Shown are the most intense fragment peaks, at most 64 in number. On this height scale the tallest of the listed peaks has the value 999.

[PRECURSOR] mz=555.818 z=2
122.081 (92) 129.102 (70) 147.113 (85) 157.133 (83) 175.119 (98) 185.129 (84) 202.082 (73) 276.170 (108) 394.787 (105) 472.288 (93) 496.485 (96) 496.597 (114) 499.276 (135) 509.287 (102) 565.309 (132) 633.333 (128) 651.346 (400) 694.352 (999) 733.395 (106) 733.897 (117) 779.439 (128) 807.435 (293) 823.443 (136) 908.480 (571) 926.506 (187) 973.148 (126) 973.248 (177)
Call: LAFKVYNGAK
Estimated probability: 0.99
Close rivals: none
Modified residues: none
Intensity explained: 24%
Cleavages seen: 5 of 9
Taxon: Spironucleus salmonicida
Residues the ladder does not order: V5-A9
Assigned peaks:
129.102  y1-H2O
147.113  y1
157.133  a2
185.129  b2
499.276  y9++
651.346  y6
779.439  y7
926.506  y8

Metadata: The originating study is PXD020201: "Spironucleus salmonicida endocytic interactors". The sample originates from Spironucleus salmonicida. Digestion of the proteins employed trypsin. Instrument | Orbitrap Fusion Lumos.